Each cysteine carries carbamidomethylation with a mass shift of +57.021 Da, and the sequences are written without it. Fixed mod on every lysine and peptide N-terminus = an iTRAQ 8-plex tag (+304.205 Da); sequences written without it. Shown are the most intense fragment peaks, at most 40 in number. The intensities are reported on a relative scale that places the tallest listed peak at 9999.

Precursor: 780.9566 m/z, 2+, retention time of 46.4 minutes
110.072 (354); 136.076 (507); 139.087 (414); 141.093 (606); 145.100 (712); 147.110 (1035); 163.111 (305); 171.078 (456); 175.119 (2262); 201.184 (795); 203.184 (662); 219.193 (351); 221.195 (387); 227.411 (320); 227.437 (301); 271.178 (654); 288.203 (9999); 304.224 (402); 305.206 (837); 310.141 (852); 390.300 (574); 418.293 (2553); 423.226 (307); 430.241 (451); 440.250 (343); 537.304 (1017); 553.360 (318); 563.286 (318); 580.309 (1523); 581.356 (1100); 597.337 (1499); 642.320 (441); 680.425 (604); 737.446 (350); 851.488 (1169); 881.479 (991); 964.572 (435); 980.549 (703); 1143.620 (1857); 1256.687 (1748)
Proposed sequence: IYVGNLPPDIR
Chance of being right: 0.99
Modifications: only the fixed ones
Elemental formula: C65[13C]7H117N18[15N]O19
Intensity explained: 73%
Bonds covered: 8 of 10
Measured neutral mass: 1559.899 Da
Residues whose order the peaks leave open: P7-D9
Assignments: 288.203 = y2 | 418.293 = b1 | 175.119 = y1 | 1143.620 = y10 | 1256.687 = b9-NH3 | 580.309 = y5-NH3 | 597.337 = y5 | 851.488 = b5 | 581.356 = b2 | 881.479 = y8 | 310.141 = PPD internal | 980.549 = y9 | 271.178 = y2-NH3 | 680.425 = b3 | 390.300 = a1 | 136.076 = immonium Y | 964.572 = b6 | 737.446 = b4 | 553.360 = a2

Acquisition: Sample species: Capra hircus. enzyme=trypsin. Acquisition was done on Q Exactive HF.